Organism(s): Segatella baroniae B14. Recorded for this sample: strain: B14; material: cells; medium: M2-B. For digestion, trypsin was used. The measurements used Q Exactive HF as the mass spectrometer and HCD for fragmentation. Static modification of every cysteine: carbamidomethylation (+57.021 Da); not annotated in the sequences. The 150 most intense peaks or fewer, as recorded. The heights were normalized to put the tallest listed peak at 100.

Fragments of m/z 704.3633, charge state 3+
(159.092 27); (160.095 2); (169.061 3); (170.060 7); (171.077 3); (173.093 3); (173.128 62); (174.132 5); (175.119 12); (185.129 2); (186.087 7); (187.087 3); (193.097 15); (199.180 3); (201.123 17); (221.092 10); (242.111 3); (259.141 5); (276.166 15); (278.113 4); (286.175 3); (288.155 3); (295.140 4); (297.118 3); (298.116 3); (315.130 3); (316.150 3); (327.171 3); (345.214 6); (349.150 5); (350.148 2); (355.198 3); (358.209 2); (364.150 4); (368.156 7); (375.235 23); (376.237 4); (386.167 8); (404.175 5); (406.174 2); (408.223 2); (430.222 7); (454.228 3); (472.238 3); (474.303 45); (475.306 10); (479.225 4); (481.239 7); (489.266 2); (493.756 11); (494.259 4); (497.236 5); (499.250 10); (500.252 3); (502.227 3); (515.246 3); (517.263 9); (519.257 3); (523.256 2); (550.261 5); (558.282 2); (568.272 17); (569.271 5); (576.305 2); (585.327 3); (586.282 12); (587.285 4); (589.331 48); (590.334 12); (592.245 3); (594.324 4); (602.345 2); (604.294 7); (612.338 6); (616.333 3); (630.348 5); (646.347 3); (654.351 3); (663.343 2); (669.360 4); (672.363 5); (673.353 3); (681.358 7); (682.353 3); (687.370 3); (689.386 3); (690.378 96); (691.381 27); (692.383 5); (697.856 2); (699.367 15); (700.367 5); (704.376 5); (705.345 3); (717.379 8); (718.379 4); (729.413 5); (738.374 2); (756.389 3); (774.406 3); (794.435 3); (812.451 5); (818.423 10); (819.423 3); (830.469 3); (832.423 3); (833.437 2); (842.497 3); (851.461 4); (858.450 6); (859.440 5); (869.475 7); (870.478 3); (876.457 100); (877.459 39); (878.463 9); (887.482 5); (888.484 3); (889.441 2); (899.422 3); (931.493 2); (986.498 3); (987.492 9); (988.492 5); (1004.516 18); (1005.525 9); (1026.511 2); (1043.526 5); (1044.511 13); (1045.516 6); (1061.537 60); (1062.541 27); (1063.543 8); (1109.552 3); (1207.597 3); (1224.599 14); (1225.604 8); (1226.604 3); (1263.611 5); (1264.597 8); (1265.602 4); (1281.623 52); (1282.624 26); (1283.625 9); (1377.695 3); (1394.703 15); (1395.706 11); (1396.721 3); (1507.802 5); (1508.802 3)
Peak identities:
m/z 175.12: y1
m/z 276.17: y2
m/z 375.24: y3
m/z 474.30: y4
m/z 589.33: y5
m/z 690.38: y6
m/z 876.46: y7
m/z 1004.52: y8
m/z 1061.54: y9
m/z 1224.60: y10
m/z 1281.62: y11
m/z 1394.70: y12
m/z 697.86: y12^2+
m/z 1507.80: y13
m/z 201.12: b2
m/z 288.16: b3
m/z 604.29: b7
m/z 717.38: b8
m/z 830.47: b9
m/z 887.48: b10
m/z 259.14: y2-NH3
m/z 358.21: y3-NH3
m/z 672.36: y6-H2O
m/z 673.35: y6-NH3
m/z 858.45: y7-H2O
m/z 430.22: y7-NH3^2+
m/z 986.50: y8-H2O
m/z 987.49: y8-NH3
m/z 493.76: y8-H2O^2+
m/z 1043.53: y9-H2O
m/z 1044.51: y9-NH3
m/z 1263.61: y11-H2O
m/z 1264.60: y11-NH3
m/z 515.25: b6-H2O
m/z 586.28: b7-H2O
m/z 699.37: b8-H2O
m/z 812.45: b9-H2O
m/z 869.48: b10-H2O
m/z 173.13: a2
m/z 689.39: a8
m/z 173.09: internal TA
m/z 185.13: internal AL
m/z 186.09: internal GQ
m/z 193.10: internal GY-CO
m/z 221.09: internal GY
m/z 278.11: internal GYG
m/z 286.18: internal TAL
m/z 316.15: internal TDV
m/z 349.15: internal YGQ
m/z 406.17: internal GYGQ
m/z 502.23: internal WTDV
m/z 159.09: immonium W
m/z 160.10: immonium W iso1
m/z 174.13: a2 iso1
m/z 376.24: y3 iso1
m/z 475.31: y4 iso1
m/z 494.26: y8-H2O^2+ iso1
m/z 587.29: b7-H2O iso1
m/z 590.33: y5 iso1
m/z 691.38: y6 iso1
m/z 692.38: y6 iso2
m/z 700.37: b8-H2O iso1
m/z 718.38: b8 iso1
m/z 870.48: b10-H2O iso1
m/z 877.46: y7 iso1
m/z 878.46: y7 iso2
m/z 888.48: b10 iso1
m/z 988.49: y8-NH3 iso1
m/z 1005.53: y8 iso1
m/z 1045.52: y9-NH3 iso1
m/z 1062.54: y9 iso1
m/z 1063.54: y9 iso2
m/z 1225.60: y10 iso1
m/z 1226.60: y10 iso2
m/z 1265.60: y11-NH3 iso1
m/z 1282.62: y11 iso1
m/z 1283.63: y11 iso2
m/z 1395.71: y12 iso1
m/z 1396.72: y12 iso2
m/z 1508.80: y13 iso1
Proposed sequence: SLSGSTALLGYGQWTDVVTR, confident
Modified residues: none
Theoretical neutral mass: 2110.0695 Da
Mass error: -0.7 ppm
Share of listed intensity explained: 79%
Bond coverage: 15 of 19
Source protein: TonB-dependent receptor, plug (PBR_0363, D8DY14)
Location: 788-807
Observed mass: 2110.068 Da